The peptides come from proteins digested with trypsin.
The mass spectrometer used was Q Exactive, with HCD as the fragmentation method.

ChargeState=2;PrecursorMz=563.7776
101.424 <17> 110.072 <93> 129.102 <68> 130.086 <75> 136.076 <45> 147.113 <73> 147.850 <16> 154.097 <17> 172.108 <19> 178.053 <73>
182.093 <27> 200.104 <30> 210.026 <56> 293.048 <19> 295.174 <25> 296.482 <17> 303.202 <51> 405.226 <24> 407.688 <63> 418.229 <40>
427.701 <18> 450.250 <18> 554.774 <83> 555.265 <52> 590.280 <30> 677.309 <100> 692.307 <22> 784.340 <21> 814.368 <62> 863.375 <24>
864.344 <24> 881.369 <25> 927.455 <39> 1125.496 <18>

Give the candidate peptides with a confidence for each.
{"QALHSGDDGVK": "near certain, 99%"}

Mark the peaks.
677.309  y7
110.072  immonium H
554.774  prec-H2O^2
130.086  y1-NH3
147.113  y1
129.102  y1-H2O
407.688  y8^2
814.368  y8
555.265  prec-NH3^2
303.202  y3
418.229  y4
927.455  y9
200.104  b2
590.280  y6
182.093  b2-H2O
881.369  b9
295.174  b3-H2O
864.344  b9-NH3
863.375  b9-H2O
692.307  b7-NH3
172.108  a2
450.250  b4

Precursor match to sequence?
Theoretical m/z 563.7780; mass error -0.7 ppm.